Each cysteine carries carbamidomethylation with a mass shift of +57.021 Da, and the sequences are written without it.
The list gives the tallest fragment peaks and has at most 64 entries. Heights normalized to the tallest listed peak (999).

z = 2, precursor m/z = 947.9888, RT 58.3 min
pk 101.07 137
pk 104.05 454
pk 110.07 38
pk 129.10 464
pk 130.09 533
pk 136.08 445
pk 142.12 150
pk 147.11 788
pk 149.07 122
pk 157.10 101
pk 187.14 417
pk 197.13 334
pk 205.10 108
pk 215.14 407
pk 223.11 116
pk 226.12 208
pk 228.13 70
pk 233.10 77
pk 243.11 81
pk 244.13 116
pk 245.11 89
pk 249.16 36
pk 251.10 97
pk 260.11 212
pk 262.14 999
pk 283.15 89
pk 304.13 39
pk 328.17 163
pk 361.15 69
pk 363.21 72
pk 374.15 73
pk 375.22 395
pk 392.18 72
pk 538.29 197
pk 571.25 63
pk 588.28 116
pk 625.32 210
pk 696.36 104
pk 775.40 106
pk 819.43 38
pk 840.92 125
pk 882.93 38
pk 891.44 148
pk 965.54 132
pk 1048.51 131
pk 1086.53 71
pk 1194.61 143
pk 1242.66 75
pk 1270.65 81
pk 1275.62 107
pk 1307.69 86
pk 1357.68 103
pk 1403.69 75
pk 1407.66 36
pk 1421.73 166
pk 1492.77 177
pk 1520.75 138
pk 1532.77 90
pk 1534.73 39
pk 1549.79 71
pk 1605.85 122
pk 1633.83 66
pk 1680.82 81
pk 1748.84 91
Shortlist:
1. ITMQNLNDRLASYLDK - 0.65
2. LTMQNLNDRLASYLDK - 0.30
Measured neutral mass: 1893.963 Da
Peak labels under the best match: 101.07 (Imm-Q), 104.05 (Imm-M), 129.10 (y1-H2O), 130.09 (y1-NH3), 136.08 (Imm-Y), 147.11 (y1), 187.14 (a2), 197.13 (b2-H2O), 205.10 (int TM-CO), 215.14 (b2), 223.11 (int SY-CO), 228.13 (int NL), 233.10 (int TM), 243.11 (int QN), 244.13 (y2-H2O), 245.11 (y2-NH3), 251.10 (int SY), 260.11 (int MQ), 262.14 (y2), 328.17 (b3-H2O), 361.15 (int TMQ), 374.15 (int MQN), 375.22 (y3), 392.18 (int YLD), 538.29 (y4), 571.25 (b5-NH3), 588.28 (b5), 625.32 (y5), 696.36 (y6), 775.40 (y13^2), 840.92 (y14^2), 882.93 (y15-NH3^2), 891.44 (y15^2), 965.54 (y8), 1086.53 (b9), 1194.61 (y10), 1242.66 (a11), 1270.65 (b11), 1307.69 (y11), 1357.68 (b12), 1421.73 (y12), 1520.75 (b13), 1532.77 (y13-NH3), 1549.79 (y13), 1605.85 (a14), 1633.83 (b14), 1680.82 (y14), 1748.84 (b15)

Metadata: Species: Mus musculus. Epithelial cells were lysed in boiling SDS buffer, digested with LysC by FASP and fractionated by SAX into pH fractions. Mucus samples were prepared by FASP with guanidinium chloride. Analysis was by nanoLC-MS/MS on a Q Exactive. Recorded for this sample: treatment: germ-free. The method of fragmentation was HCD.